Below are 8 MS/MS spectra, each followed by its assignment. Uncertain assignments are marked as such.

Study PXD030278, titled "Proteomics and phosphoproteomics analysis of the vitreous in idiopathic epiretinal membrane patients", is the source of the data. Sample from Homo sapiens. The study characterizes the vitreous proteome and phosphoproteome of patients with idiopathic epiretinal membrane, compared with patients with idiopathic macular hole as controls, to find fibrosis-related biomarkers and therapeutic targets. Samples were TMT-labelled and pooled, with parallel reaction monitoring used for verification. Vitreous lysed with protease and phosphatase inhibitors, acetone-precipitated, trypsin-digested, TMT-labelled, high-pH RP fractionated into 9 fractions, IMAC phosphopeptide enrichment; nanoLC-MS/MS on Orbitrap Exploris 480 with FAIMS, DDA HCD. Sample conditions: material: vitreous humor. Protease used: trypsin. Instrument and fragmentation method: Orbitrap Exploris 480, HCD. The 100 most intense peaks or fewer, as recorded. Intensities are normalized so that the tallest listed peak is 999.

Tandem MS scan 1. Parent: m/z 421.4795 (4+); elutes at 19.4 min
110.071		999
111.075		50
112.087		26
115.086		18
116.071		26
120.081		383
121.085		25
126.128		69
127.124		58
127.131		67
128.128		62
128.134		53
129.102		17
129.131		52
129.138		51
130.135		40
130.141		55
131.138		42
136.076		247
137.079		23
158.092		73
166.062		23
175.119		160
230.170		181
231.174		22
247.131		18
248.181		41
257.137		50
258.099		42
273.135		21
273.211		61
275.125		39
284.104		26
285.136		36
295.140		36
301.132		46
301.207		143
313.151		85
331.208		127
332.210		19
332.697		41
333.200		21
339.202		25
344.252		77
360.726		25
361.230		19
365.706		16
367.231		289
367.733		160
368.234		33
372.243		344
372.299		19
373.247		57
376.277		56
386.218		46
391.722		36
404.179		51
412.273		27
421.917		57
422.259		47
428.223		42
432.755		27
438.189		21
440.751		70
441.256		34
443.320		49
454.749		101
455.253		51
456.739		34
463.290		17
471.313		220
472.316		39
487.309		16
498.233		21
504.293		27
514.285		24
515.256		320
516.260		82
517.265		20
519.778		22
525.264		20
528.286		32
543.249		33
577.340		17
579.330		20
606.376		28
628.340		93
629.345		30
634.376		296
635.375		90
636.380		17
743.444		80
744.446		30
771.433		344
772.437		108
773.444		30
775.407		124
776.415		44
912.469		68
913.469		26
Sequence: [TMT6plex]-AAVYHHFISD[Dehydrated]GVR (fair); else [TMT6plex]-AAVYHHFIS[Dehydrated]DGVR (speculative)
Explained peaks (top candidate): 175.119: y1 +R; 331.208: y3 +GV; 428.223: y4 +D[Dehydrated]; 515.256: y5 +S; 628.340: y6 +I; 775.407: y7 +F; 912.469: y8 +H; 456.739: y8++; 525.264: y9++ +H; 301.207: b1 +[TMT6plex]-A; 372.243: b2 +A; 471.313: b3 +V; 634.376: b4 +Y; 771.433: b5 +H; 386.218: b5++; 454.749: b6++ +H; 528.286: b7++ +F; 158.092: y1-NH3; 498.233: y5-NH3; 273.211: a1; 344.252: a2; 443.320: a3; 606.376: a4; 247.131: internal HH-CO; 275.125: internal HH; 285.136: internal HF; 438.189: internal YHH; 110.071: H immonium; 112.087: R-NH3 immonium; 120.081: F immonium; 136.076: Y immonium; 230.170: tag ion; 126.128: tag reporter; 127.124: tag reporter; 127.131: tag reporter; 128.128: tag reporter; 128.134: tag reporter; 129.131: tag reporter; 129.138: tag reporter; 130.135: tag reporter; 130.141: tag reporter; 131.138: tag reporter; 111.075: H immonium M+1; 121.085: F immonium M+1; 137.079: Y immonium M+1; 231.174: tag ion M+1; 332.210: y3 M+1; 373.247: b2 M+1; 455.253: b6++ M+1; 472.316: b3 M+1; 516.260: y5 M+1; 517.265: y5 M+2; 629.345: y6 M+1; 635.375: b4 M+1; 636.380: b4 M+2; 772.437: b5 M+1; 773.444: b5 M+2; 776.415: y7 M+1; 913.469: y8 M+1

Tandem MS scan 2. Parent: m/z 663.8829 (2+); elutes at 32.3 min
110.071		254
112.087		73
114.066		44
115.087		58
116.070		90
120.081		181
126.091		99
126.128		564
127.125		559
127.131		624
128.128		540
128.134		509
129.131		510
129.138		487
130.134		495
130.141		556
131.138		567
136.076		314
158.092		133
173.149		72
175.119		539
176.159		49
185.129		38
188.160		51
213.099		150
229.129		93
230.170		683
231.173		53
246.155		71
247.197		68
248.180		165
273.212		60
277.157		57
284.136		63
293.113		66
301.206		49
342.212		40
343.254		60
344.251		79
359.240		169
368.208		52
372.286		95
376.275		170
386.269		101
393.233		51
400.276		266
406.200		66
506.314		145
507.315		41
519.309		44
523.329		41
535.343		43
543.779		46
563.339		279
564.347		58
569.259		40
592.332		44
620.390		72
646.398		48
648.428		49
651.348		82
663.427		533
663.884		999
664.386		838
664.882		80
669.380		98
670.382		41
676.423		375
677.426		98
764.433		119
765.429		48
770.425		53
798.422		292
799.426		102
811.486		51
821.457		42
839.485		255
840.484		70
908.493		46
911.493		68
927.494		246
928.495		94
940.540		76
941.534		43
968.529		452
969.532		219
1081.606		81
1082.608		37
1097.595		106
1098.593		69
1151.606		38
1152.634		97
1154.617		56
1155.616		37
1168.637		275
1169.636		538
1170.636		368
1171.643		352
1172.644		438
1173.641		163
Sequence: [TMT6plex]-K[Acetyl]YLYEIAR (good)
Theoretical neutral mass: 1325.7546 Da
Explained peaks: 175.119: y1 +R; 246.155: y2 +A; 359.240: y3 +I; 651.348: y5 +YE; 764.433: y6 +L; 927.494: y7 +Y; 400.276: b1 +[TMT6plex]-K[Acetyl]; 563.339: b2 +Y; 676.423: b3 +L; 839.485: b4 +Y; 968.529: b5 +E; 1081.606: b6 +I; 158.092: y1-NH3; 229.129: y2-NH3; 342.212: y3-NH3; 535.343: a2; 648.428: a3; 811.486: a4; 663.884: p++; 406.200: internal LYE; 569.259: internal YLYE; 112.087: R-NH3 immonium; 126.091: K(ac)-NH3 immonium; 136.076: Y immonium; 230.170: tag ion; 126.128: tag reporter; 127.125: tag reporter; 127.131: tag reporter; 128.128: tag reporter; 128.134: tag reporter; 129.131: tag reporter; 129.138: tag reporter; 130.134: tag reporter; 130.141: tag reporter; 131.138: tag reporter; 231.173: tag ion M+1; 564.347: b2 M+1; 664.386: p++ M+1; 664.882: p++ M+2; 677.426: b3 M+1; 840.484: b4 M+1; 928.495: y7 M+1; 969.532: b5 M+1; 1082.608: b6 M+1

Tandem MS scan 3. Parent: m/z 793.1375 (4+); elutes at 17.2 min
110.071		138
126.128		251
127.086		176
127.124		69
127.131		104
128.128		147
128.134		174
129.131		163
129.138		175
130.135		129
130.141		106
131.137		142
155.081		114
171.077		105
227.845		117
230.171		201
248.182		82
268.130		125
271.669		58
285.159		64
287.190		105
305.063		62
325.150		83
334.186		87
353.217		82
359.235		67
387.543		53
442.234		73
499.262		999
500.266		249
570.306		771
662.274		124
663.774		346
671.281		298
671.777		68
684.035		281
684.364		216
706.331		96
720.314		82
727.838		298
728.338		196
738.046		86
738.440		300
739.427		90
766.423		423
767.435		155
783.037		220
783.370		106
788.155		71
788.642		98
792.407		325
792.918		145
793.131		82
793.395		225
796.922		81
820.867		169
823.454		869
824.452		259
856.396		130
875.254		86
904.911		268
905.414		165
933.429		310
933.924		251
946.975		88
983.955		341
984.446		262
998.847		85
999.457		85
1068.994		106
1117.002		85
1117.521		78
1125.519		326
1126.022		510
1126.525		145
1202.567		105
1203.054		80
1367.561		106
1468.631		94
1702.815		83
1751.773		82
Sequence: [TMT6plex]-GP[Oxidation]P[Oxidation]GPVGPP[Oxidation]GLTGPAGEP[Oxidation]GREGSP[Oxidation]GADGPP[Oxidation]GR (speculative)
Explained peaks: 442.234: y4; 499.262: y5 +G; 999.457: y11; 727.838: y15++; 820.867: y17++ +GE; 856.396: y18++ +A; 904.911: y19++ +P; 933.429: y20++ +G; 983.955: y21++ +T; 1068.994: y23++ +GL; 1125.519: y24++ +P[Oxidation]; 783.037: y25+++ +P; 1202.567: y26++ +G; 287.190: b1 +[TMT6plex]-G; 570.306: b4 +P[Oxidation]P[Oxidation]G; 766.423: b6 +PV; 823.454: b7 +G; 1117.002: y24-NH3++; 738.440: a6; 788.642: p-H2O++++; 127.086: internal GP-CO; 155.081: internal GP; 171.077: internal P[Oxidation]G; 268.130: internal P[Oxidation]GP; 325.150: internal GPP[Oxidation]G; 230.171: tag ion; 126.128: tag reporter; 127.124: tag reporter; 127.131: tag reporter; 128.128: tag reporter; 128.134: tag reporter; 129.131: tag reporter; 129.138: tag reporter; 130.135: tag reporter; 130.141: tag reporter; 131.137: tag reporter; 500.266: y5 M+1; 728.338: y15++ M+1; 783.370: y25+++ M+1; 824.452: b7 M+1; 905.414: y19++ M+1; 933.924: y20++ M+1; 1126.022: y24++ M+1; 1126.525: y24++ M+2

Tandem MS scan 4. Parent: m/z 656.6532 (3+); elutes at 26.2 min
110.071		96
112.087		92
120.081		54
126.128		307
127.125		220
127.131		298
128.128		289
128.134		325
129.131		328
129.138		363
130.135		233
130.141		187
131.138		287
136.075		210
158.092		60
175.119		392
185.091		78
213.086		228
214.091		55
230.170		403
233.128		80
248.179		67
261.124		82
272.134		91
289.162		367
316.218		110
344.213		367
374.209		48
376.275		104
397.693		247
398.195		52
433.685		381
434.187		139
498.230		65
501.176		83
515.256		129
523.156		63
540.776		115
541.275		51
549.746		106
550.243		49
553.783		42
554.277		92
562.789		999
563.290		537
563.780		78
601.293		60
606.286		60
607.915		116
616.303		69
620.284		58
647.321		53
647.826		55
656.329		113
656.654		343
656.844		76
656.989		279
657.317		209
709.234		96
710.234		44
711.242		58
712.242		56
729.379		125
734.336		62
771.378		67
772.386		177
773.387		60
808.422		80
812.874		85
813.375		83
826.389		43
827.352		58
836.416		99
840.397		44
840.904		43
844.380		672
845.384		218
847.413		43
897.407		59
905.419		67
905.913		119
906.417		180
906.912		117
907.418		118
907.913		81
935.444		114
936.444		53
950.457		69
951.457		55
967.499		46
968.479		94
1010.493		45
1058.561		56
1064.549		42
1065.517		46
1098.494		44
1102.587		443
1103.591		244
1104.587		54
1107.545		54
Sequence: [TMT6plex]-NPC[Carbamidomethyl]QDPYILTPENR plus a sodium ion in place of a proton (+21.982 Da), site not determined (good)
Explained peaks: 175.119: y1 +R; 289.162: y2 +N; 515.256: y4 +PE; 616.303: y5 +T; 1102.587: y9; 812.874: y13++; 344.213: b1 +[TMT6plex]-N; 601.293: b3 +PC[Carbamidomethyl]; 158.092: y1-NH3; 272.134: y2-NH3; 498.230: y4-NH3; 316.218: a1; 656.654: p+++; 374.209: internal PYI; 523.156: internal PC[Carbamidomethyl]QD[Cation:Na]; 112.087: R-NH3 immonium; 136.075: Y immonium; 230.170: tag ion; 126.128: tag reporter; 127.125: tag reporter; 127.131: tag reporter; 128.128: tag reporter; 128.134: tag reporter; 129.131: tag reporter; 129.138: tag reporter; 130.135: tag reporter; 130.141: tag reporter; 131.138: tag reporter; 656.989: p+++ M+1; 813.375: y13++ M+1; 1103.591: y9 M+1; 1104.587: y9 M+2

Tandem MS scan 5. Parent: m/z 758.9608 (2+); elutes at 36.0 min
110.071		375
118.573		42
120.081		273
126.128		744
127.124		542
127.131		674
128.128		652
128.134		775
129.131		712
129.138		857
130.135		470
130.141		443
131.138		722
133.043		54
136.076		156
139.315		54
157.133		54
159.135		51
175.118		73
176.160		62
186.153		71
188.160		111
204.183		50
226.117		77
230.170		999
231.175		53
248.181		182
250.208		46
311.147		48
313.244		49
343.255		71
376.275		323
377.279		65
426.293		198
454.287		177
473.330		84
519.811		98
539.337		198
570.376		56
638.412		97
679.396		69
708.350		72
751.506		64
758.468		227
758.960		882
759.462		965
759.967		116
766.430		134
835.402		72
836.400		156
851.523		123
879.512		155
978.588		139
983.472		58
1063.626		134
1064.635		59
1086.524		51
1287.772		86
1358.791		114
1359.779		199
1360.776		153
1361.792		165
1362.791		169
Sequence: [TMT6plex]-E[Dehydrated]LPQSIVYK[TMT6plex] (good)
Theoretical neutral mass: 1515.9067 Da
Explained peaks: 376.275: y1 +K[TMT6plex]; 539.337: y2 +Y; 638.412: y3 +V; 1063.626: y7; 454.287: b2 +[TMT6plex]-E[Dehydrated]L; 679.396: b4 +PQ; 766.430: b5 +S; 879.512: b6 +I; 978.588: b7 +V; 426.293: a2; 851.523: a6; 758.960: p++; 136.076: Y immonium; 230.170: tag ion; 126.128: tag reporter; 127.124: tag reporter; 127.131: tag reporter; 128.128: tag reporter; 128.134: tag reporter; 129.131: tag reporter; 129.138: tag reporter; 130.135: tag reporter; 130.141: tag reporter; 131.138: tag reporter; 231.175: tag ion M+1; 377.279: y1 M+1; 759.462: p++ M+1; 759.967: p++ M+2; 1064.635: y7 M+1

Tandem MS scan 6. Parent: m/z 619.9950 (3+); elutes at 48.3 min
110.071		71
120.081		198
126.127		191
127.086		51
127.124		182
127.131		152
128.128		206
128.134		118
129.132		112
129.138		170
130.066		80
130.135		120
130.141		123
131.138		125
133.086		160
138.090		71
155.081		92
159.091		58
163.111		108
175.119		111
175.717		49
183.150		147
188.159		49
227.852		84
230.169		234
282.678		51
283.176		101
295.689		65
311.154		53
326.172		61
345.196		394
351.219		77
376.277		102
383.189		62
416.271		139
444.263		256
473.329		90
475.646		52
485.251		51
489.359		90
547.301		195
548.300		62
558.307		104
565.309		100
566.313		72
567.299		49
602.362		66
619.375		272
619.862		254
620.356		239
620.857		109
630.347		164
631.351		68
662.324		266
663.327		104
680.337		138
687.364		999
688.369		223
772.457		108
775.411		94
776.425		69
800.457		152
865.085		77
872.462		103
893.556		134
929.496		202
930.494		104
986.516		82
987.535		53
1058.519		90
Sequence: unknown

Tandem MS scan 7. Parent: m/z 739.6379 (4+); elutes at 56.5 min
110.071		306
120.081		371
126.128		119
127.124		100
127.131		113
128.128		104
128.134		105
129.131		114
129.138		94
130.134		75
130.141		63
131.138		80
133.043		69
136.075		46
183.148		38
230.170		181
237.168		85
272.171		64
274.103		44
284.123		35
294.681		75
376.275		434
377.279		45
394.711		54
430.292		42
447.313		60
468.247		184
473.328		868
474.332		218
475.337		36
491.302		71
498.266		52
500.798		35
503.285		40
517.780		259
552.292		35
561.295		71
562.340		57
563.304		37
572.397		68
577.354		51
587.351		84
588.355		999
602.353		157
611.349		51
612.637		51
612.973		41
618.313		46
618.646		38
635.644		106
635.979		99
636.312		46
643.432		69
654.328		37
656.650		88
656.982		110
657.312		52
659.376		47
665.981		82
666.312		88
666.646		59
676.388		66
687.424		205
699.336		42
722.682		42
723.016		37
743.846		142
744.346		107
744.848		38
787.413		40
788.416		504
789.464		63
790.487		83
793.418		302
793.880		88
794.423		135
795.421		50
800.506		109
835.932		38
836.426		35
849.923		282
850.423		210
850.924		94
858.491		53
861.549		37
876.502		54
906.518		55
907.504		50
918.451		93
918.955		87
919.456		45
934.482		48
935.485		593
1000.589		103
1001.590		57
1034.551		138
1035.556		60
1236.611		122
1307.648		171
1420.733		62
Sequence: [TMT6plex]-SLFTDLEAENDVLHC[Carbamidomethyl]VAFAVPK[TMT6plex] with a sodium ion in place of a proton (+21.982 Da); the site is not settled (good)
Explained peaks: 376.275: y1 +K[TMT6plex]; 473.328: y2 +P; 237.168: y2++; 572.397: y3 +V; 643.432: y4 +A; 861.549: y6 +AF; 430.292: b2 +[TMT6plex]-SL; 577.354: b3 +F; 793.418: b5 +TD; 906.518: b6 +L; 918.451: b14++; 110.071: H immonium; 120.081: F immonium; 133.043: C(cam) immonium; 230.170: tag ion; 126.128: tag reporter; 127.124: tag reporter; 127.131: tag reporter; 128.128: tag reporter; 128.134: tag reporter; 129.131: tag reporter; 129.138: tag reporter; 130.134: tag reporter; 130.141: tag reporter; 131.138: tag reporter; 377.279: y1 M+1; 474.332: y2 M+1; 475.337: y2 M+2; 794.423: b5 M+1; 795.421: b5 M+2; 918.955: b14++ M+1; 919.456: b14++ M+2

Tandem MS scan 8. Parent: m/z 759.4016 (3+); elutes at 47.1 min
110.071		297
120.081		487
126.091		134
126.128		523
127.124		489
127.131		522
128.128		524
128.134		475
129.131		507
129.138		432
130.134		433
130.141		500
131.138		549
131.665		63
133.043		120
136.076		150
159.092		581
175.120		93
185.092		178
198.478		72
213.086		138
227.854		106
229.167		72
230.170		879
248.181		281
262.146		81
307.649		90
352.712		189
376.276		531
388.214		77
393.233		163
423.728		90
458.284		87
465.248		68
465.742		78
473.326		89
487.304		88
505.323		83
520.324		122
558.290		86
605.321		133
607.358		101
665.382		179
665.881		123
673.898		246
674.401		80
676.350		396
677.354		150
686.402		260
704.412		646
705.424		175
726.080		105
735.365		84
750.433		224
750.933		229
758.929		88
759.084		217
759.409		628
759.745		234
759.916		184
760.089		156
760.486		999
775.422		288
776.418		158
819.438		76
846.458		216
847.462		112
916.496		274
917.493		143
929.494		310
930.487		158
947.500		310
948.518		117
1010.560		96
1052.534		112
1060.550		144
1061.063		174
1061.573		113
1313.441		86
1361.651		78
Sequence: none found